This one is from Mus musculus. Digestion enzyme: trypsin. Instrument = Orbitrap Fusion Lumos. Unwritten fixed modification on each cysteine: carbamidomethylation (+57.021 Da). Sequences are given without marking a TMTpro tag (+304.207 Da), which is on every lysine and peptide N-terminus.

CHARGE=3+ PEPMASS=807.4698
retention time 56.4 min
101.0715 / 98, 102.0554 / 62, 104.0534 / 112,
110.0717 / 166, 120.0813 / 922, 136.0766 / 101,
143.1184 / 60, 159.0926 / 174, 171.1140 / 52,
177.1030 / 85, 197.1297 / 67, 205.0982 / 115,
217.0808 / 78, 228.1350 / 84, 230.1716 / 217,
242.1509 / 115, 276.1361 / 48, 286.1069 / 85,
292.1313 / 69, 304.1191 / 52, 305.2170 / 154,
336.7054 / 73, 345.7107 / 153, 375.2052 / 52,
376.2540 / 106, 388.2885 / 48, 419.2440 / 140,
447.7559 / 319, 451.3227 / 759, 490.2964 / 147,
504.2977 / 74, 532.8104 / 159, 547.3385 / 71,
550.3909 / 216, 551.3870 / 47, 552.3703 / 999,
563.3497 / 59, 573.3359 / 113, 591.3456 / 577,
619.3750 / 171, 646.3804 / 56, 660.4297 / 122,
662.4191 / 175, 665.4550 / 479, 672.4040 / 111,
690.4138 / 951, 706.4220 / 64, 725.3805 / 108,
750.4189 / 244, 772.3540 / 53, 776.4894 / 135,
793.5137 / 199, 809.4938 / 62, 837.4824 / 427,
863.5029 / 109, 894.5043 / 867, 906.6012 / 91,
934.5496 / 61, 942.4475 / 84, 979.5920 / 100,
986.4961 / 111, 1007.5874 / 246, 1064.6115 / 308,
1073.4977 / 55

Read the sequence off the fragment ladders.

Taking the precursor at m/z 807.4698 with its charge of 3+, we get a neutral mass of 2419.388 Da.

The y series goes from the C-terminus, and its starting value is water plus a proton (19.018):
y1 451.3227: +432.3049 = K(+304.21)
y2 552.3703: +101.0476 = T
y3 665.4550: +113.0847 = L/I
y4 793.5137: +128.0587 = Q
y5 906.6012: +113.0875 = L/I
From the last y ion to the intact peptide (MH+): 1513.79 = a stretch that the mass alone does not identify

b ladder, starting at 1.007 for a proton, read from the N-terminus:
b1 376.2540: +375.2467 = A with the terminal +304.21
b2 490.2964: +114.0424 = N
b3 591.3456: +101.0492 = T
b4 690.4138: +99.0682 = V
b5 837.4824: +147.0686 = F
b6 894.5043: +57.0219 = G
b7 1007.5874: +113.0831 = L/I
b8 1064.6115: +57.0241 = G

b 1064.6115 plus y 906.6012 differs from the neutral mass plus two protons by 450.19 = a stretch that the mass alone does not identify

Sequence with mass gaps: ANTVFGLG<gap 450.19>LQLTK. L stands for leucine or isoleucine, which have the same mass.

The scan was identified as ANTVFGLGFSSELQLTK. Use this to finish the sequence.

450.19 = FSSE (calculated 450.175)
The whole peptide comes to 2419.361 Da, against 2419.388 measured.

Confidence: 90%
Labelled peaks: 552.37 is y2 | 690.41 is b4 | 120.08 is Imm-F | 894.50 is b6 | 451.32 is y1 | 591.35 is b3 | 665.46 is y3 | 837.48 is b5 | 1064.61 is b8 | 1007.59 is b7 | 793.51 is y4 | 662.42 is a4 | 305.22 is whole tag | 490.30 is b2 | 776.49 is y4-NH3 | 242.15 is internal-LQ | 205.10 is internal-FG | 573.34 is b3-H2O | 672.40 is b4-H2O | 376.25 is b1 | 979.59 is a7 | 101.07 is Imm-Q | 906.60 is y5 | 177.10 is internal-FG-CO | 228.14 is internal-GLG | 217.08 is internal-SE | 292.13 is internal-GFS | 102.06 is Imm-E | 143.12 is internal-GL-CO | 563.35 is a3 | 375.21 is internal-FGLG | 171.11 is internal-GL